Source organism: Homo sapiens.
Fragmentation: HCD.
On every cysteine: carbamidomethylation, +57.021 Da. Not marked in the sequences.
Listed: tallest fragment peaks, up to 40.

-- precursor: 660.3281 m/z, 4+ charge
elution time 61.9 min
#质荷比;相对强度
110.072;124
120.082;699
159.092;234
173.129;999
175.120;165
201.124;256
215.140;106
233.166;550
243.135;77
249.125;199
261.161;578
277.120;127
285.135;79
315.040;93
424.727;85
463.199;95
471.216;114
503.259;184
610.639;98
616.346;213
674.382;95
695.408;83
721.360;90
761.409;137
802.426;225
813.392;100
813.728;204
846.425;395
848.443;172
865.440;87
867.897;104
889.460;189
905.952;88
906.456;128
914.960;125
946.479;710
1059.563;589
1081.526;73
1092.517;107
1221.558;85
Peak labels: y1 +R = 175.120, y5 = 674.382, y6 +S = 761.409, y7 +S = 848.443, y7++ = 424.727, y9 +DE = 1092.517, y10 +E = 1221.558, y14++ = 846.425, y15++ +H = 914.960, y17++ +WF = 1081.526, y17+++ = 721.360, y19+++ +FE = 813.392, b2 +SL = 201.124, y15-H2O++ = 905.952, y15-NH3++ = 906.456, a2 = 173.129, internal LE-CO = 215.140, internal LF-CO = 233.166, internal LE = 243.135, internal FE-CO = 249.125, internal LF = 261.161, internal FE = 277.120, internal FH = 285.135, internal FEW = 463.199, internal WFH = 471.216, immonium H = 110.072, immonium F = 120.082, immonium W = 159.092, y19+++ 13C = 813.728
Suggested sequence: SLFEWFHPLFLEDESSSFHKR, confident, 99%
Molecular formula: C125H172N30O34
Monoisotopic mass: 2637.2652 Da
Mass error: +6.8 ppm
Bonds covered: 10 of 20
Protein: Plasma alpha-L-fucosidase (FUCA2, Q9BTY2)
Taxon: Homo sapiens
Neutral mass: 2637.283 Da
Order taken from the database: S1-L2, F3-E4, W5-F6, P8-L11, D13-E14, S17-K20